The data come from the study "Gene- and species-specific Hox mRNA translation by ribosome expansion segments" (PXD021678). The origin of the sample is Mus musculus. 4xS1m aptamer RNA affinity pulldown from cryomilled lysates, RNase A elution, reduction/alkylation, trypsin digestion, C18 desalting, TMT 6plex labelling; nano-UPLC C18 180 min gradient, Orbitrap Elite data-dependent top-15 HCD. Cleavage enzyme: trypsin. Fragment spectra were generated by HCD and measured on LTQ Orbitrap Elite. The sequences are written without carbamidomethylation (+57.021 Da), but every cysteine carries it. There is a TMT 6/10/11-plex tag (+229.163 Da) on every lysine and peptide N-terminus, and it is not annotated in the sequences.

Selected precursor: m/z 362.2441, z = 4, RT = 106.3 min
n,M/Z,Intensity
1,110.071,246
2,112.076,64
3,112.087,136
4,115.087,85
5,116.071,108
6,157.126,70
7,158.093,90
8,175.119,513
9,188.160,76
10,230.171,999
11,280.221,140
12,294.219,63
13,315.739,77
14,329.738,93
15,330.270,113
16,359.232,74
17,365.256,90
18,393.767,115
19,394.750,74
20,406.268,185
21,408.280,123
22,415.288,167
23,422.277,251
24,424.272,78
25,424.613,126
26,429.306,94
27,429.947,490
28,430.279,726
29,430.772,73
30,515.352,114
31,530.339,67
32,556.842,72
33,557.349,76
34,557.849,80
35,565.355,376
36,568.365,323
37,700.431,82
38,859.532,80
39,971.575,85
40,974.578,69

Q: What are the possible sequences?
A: KAAGGAKR
Confidence: high
Other possibilities: n/a

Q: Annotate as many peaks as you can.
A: 112.087 = R-NH3 immonium; 158.093 = y1-NH3; 175.119 = y1; 230.171 = whole tag; 294.219 = b1^2+; 329.738 = b2^2+; 359.232 = y5^2+; 365.256 = b3^2+; 393.767 = b4^2+; 394.750 = y6^2+; 422.277 = b5^2+; 515.352 = y2-NH3; 700.431 = y5-NH3; 859.532 = y7

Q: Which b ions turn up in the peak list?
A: b1, b2, b3, b4 and b5.

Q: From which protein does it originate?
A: Histone H1.4 (H1-4, P43274), residues 26 to 33.

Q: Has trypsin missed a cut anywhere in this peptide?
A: 2 skipped, after K1 and K7.

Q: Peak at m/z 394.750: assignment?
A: m/z 394.750 is labelled y6^2+, which refers to the last 6 residues (AGGAKR), charge 2+.